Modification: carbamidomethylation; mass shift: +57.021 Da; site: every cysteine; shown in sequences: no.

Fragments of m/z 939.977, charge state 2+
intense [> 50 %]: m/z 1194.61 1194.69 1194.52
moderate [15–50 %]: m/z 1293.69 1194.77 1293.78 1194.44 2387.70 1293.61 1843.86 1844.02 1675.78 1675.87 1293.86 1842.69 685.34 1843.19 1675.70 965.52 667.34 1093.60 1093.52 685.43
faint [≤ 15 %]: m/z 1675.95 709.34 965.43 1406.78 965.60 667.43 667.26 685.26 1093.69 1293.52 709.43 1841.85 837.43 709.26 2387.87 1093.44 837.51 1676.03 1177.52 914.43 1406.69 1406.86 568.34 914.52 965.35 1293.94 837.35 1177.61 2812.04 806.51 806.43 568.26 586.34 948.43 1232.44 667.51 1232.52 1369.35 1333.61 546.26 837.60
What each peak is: 546.26 y5, 568.34 b5-H2O, 586.34 b5, 667.34 b6-H2O, 685.34 b6, 709.34 y6, 837.43 y7, 914.43 b8, 948.43 y8-NH3, 965.52 y8, 1093.60 y9, 1177.52 y10-NH3, 1194.61 y10, 1293.69 y11, 1333.61 b11, 1406.78 y12, 1675.78 b14
Top hit: EETLLVTQQQYDNIGK, almost certain
PTMs: none | Elemental formula: C81H131N21O30 | Calculated mass: 1877.9371 Da | Bond coverage: 9 of 15 | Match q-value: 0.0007 | Source protein: FAD dependent oxidoreductase domain-containing protein (TS59_0293, A0AAE2EJ94) | Residues: 281-296 | Stretches of unproven order: E1-L4, D12-I14, G15-K16

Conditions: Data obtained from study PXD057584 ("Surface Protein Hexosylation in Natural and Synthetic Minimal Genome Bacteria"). Species in the dataset: Mycoplasmoides genitalium G37 and Mycoplasma mycoides subsp. capri str. GM12. Digested with trypsin. Acquisition was done on LTQ Orbitrap Velos Pro. Low-resolution MS/MS; allow 0.5 m/z on fragment masses.